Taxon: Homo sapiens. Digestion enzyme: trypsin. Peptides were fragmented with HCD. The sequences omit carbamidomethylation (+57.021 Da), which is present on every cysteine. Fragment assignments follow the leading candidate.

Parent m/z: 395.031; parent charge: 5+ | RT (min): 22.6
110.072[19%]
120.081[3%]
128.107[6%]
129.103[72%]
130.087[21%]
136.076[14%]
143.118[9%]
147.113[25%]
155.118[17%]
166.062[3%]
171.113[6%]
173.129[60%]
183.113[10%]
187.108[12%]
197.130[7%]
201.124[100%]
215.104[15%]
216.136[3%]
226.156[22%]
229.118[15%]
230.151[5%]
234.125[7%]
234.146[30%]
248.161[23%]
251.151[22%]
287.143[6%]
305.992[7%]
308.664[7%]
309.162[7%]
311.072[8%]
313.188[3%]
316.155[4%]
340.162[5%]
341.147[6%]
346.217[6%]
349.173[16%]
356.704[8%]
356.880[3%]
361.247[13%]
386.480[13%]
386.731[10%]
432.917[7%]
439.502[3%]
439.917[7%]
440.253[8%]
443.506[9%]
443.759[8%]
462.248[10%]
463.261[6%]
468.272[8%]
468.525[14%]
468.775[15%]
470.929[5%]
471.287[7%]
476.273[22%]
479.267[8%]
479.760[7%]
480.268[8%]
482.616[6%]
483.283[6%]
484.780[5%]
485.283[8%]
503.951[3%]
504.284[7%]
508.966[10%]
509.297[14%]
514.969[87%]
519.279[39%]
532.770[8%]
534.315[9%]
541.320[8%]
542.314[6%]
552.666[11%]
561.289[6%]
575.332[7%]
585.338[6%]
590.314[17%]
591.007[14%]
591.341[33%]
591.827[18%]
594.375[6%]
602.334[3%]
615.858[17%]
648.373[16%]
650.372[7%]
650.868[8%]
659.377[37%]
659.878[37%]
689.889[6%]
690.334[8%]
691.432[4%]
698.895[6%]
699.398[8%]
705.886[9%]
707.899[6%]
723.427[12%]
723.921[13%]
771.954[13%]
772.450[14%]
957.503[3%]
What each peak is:
mz,ion
147.11,y1 +K
248.16,y2 +T
361.25,y3 +I
476.27,y4 +D
356.70,y6²⁺ +HV
615.86,y10²⁺
659.38,y11²⁺ +S
439.92,y11³⁺
723.43,y12²⁺ +K
482.62,y12³⁺
771.95,y13²⁺ +P
514.97,y13³⁺
552.67,y14³⁺ +L
591.01,y15³⁺ +D
201.12,b2 +TV
316.16,b3 +D
698.90,b12²⁺
129.10,y1-H2O
130.09,y1-NH3
230.15,y2-H2O
650.37,y11-H2O²⁺
650.87,y11-NH3²⁺
183.11,b2-H2O
689.89,b12-H2O²⁺
173.13,a2
187.11,int(VD-CO)
215.10,int(VD)
216.14,int(KS)
226.16,int(PK)
229.12,int(DL)
313.19,int(PKS)
110.07,Imm-H
440.25,y11³⁺+i
659.88,y11²⁺+i
699.40,b12²⁺+i
772.45,y13²⁺+i
Sequence: TVDLPKSPKRHHVDITK
Probability: 99%
Theoretical neutral mass: 1970.1061 Da | Share of listed intensity explained: 55% | Backbone bonds with an ion: 12 of 16 | Source protein: Protein THEMIS (THEMIS, Q8N1K5) | Position in protein: 578-594 | Residues the ladder does not order: T1-V2, P8-H11
Probable second peptide in the scan: LHPNQAGLDSK [z=3] - y2 234.15, b2 251.15, y3 349.17, b4 462.25, y5 519.28, y6 590.31